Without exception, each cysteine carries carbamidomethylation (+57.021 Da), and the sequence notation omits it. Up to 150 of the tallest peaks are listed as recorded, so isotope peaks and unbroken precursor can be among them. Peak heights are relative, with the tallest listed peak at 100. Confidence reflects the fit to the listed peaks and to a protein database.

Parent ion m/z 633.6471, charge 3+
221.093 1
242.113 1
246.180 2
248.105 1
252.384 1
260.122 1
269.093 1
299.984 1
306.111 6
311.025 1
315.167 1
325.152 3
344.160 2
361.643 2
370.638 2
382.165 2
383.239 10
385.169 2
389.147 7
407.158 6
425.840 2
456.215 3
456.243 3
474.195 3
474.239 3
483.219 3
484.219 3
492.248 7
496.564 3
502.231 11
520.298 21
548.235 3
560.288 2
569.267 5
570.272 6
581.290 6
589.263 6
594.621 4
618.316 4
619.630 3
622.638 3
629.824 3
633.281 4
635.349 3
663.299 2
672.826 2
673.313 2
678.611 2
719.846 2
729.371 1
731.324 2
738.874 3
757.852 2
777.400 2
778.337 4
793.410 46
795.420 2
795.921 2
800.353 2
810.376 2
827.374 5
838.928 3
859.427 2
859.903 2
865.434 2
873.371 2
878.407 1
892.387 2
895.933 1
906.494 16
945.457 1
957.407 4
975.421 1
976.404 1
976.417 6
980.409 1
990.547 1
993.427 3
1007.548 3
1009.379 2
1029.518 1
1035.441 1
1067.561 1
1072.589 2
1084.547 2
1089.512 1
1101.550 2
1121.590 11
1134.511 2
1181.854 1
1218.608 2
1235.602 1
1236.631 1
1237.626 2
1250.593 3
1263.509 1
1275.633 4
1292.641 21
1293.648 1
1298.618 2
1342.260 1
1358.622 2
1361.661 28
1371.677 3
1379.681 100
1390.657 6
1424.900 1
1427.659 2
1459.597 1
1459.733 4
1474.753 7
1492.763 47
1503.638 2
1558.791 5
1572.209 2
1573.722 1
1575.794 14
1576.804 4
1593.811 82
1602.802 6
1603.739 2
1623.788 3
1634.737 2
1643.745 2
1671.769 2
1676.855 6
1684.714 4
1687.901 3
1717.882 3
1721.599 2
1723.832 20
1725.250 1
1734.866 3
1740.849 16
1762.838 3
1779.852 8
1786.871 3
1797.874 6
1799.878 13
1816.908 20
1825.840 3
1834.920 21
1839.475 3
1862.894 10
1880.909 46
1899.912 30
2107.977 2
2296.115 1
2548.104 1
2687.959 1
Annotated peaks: 242.113: b3-CH4SO, 246.180: y2, 306.111: b3, 383.239: y3, 389.147: b4-H2O, 407.158: b4, 456.243: b5-CH4SO, 502.231: b5-H2O, 520.298: y4, 548.235: internal CLHH, 589.263: b6-H2O, 618.316: y10++, 778.337: b8, 793.410: y6, 827.374: b15++, 892.387: b9, 906.494: y7, 975.421: b10-H2O, 976.404: b10-NH3, 993.427: b10, 1007.548: y8, 1121.590: y9, 1218.608: y10-NH3, 1275.633: y11-NH3, 1292.641: y11, 1293.648: y11 isotope, 1361.661: y12-H2O, 1379.681: y12, 1474.753: y13-H2O, 1492.763: y13, 1575.794: y14-H2O, 1576.804: y14-H2O isotope, 1593.811: y14, 1676.855: y15-CH4SO, 1723.832: y15-NH3, 1740.849: y15, 1779.852: y16-H2O, 1797.874: y16
Proposed peptides:
1. TGM(ox)TLSGNNTICLHHVK: 0.99
Mods: oxidation on M3
Mass error: +3.0 ppm
Explained intensity: 58%
Protein: ARL14 effector protein (Arl14ep, Q8BIX3)
Protein positions: 45-61
Precursor neutral mass: 1897.919 Da
Residues the ladder does not order: C12-L13, V16-K17

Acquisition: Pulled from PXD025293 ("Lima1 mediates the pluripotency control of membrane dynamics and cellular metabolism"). The sample material stems from Mus musculus. The sample: treatment: proximity-dependent biotinylation of Lima1 interactors; extract: anti-biotin antibody enrichment of biotinylated peptides. enzyme=trypsin. Spectra were acquired on timsTOF Pro. The peak lists were processed by MaxQuant, which moves fragments of known charge to their 1+ m/z.